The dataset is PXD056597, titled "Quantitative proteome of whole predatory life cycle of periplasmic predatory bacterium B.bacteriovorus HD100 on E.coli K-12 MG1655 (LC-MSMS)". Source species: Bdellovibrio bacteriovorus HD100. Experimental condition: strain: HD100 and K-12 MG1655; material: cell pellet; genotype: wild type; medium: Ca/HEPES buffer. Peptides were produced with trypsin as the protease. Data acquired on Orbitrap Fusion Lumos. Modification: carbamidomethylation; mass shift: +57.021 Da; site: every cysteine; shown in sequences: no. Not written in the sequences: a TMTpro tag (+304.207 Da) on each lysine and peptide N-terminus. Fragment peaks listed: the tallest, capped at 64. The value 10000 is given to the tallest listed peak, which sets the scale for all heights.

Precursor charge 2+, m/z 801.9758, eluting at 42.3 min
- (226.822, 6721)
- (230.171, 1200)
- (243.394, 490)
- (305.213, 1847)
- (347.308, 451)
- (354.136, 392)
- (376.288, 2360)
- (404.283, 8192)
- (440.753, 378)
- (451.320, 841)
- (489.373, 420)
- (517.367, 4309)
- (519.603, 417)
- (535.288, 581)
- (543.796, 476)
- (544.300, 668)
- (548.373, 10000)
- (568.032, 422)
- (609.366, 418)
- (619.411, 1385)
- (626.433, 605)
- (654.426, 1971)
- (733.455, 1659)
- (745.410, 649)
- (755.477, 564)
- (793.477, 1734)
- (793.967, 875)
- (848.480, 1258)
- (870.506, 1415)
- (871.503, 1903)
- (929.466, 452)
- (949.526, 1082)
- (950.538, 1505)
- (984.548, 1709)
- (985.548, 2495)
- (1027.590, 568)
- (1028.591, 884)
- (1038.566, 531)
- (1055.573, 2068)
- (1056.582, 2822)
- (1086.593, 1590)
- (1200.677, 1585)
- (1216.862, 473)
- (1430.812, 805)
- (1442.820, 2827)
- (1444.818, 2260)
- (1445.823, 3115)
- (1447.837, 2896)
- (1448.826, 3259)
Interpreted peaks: 305.21 (cleaved tag), 376.29 (a1), 404.28 (b1), 451.32 (y1), 489.37 (a2), 517.37 (b2), 535.29 (y7-NH3^2+), 543.80 (y7^2+), 548.37 (y2), 619.41 (y3), 626.43 (a3), 654.43 (b3), 733.46 (y4), 755.48 (b4), 848.48 (y5), 870.51 (b5), 949.53 (y6), 984.55 (b6), 1027.59 (a7), 1038.57 (b7-NH3), 1055.57 (b7), 1086.59 (y7)
Top hit: VIHTDNAPK
Match confidence: high, 99%
Could also be: -
PTMs: only the fixed ones
Calculated monoisotopic mass: 1601.9386 Da
Precursor mass error: -1.0 ppm
Bond coverage: 8 of 8
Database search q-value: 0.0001
Measured neutral mass: 1601.937 Da
Stretches of unproven order: none